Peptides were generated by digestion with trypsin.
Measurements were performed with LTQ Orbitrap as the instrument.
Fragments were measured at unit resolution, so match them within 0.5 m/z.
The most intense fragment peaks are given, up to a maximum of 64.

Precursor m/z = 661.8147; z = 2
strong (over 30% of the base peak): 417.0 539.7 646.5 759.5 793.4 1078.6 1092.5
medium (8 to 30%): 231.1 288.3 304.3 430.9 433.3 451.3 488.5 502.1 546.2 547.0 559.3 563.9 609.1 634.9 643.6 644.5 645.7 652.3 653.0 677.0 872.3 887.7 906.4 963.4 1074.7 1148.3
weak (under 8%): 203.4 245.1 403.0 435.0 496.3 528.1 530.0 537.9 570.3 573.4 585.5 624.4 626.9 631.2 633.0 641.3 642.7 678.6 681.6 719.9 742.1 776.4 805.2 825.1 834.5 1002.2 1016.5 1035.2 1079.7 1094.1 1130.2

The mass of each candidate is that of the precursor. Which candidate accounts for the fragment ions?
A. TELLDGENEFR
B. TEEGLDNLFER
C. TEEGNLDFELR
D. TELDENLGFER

B
Matches (b and y ions) = 7 for A, 16 for B, 12 for C and 7 for D.

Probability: 99%
Fragment matches: 304.3 is y2 | 451.3 is y3 | 678.6 is y5 | 793.4 is y6 | 906.4 is y7 | 963.4 is y8 | 1092.5 is y9 | 231.1 is b2 | 417.0 is b4 | 759.5 is b7 | 872.3 is b8 | 1148.3 is b10 | 433.3 is y3-18 | 546.2 is y4-18 | 776.4 is y6-17 | 653.0 is p-18^2